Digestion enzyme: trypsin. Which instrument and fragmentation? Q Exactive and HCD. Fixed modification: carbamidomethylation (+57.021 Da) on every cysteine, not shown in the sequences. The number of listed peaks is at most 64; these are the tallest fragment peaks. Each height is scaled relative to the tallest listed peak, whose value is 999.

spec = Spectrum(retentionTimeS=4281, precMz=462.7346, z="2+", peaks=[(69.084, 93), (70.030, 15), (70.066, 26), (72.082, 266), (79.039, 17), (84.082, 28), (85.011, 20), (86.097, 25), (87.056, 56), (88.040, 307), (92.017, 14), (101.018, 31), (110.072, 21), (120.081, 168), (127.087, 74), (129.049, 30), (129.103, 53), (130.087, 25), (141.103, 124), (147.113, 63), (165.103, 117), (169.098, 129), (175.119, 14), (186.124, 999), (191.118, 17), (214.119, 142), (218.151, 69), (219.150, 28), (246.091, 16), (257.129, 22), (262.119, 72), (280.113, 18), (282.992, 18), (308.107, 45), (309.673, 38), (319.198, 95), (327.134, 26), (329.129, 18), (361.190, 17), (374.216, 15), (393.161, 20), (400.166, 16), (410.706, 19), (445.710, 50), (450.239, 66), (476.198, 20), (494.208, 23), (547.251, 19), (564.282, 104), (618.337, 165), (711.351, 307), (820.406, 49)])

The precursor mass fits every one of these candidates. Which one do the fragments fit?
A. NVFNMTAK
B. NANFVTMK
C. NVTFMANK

A = NVFNMTAK.

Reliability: firm, 99%
Peak assignments:
ion	m/z
y(1)	147.113
y(2)	218.151
y(3)	319.198
y(4)	450.239
y(5)	564.282
y(6)	711.351
b(2)	214.119
b(3)	361.190
y(1)-H2O	129.103
y(1)-NH3	130.087
y(5)-NH3	547.251
a(1)	87.056
a(2)	186.124
internal-NM	246.091
internal-FN	262.119
internal-FNM	393.161
internal-FNMT	494.208
imm. V	72.082
imm. K-NH3	84.082
imm. F	120.081